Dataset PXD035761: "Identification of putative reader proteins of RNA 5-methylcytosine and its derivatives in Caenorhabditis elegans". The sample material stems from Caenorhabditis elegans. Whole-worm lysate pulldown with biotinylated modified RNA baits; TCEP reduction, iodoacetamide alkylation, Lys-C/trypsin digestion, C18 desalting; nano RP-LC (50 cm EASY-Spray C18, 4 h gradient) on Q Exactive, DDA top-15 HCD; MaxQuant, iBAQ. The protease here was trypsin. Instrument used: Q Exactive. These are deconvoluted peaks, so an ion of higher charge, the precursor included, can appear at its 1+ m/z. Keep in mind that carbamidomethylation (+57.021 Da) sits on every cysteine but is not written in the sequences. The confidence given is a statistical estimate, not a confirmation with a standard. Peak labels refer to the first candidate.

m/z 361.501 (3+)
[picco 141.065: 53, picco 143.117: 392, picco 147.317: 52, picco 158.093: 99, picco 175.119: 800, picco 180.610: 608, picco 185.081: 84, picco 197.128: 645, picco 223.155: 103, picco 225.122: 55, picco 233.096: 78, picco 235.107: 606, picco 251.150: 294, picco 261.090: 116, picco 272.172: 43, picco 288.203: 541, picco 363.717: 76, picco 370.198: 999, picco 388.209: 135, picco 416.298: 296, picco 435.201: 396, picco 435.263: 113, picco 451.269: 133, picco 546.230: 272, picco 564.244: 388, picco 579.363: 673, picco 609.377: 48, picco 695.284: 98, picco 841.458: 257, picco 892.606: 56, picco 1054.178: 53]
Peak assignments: 175.12 is y1 +R | 435.20 is y3 +ME | 564.24 is y4 +E | 695.28 is y5 +M | 251.15 is b2 +HL | 388.21 is b3 +H | 158.09 is y1-NH3 | 546.23 is y4-H2O | 370.20 is b3-H2O | 223.16 is a2 | 233.10 is internal ME-CO | 261.09 is internal ME
Top hit: HLHMEMER
Confidence: 99%
Calculated monoisotopic mass: 1081.4797 Da
Explained intensity: 44%
Bonds covered: 5 of 7
Protein's organism: Caenorhabditis elegans
Observed mass: 1081.481 Da
Residues whose order the peaks leave open: H1-L2, M6-E7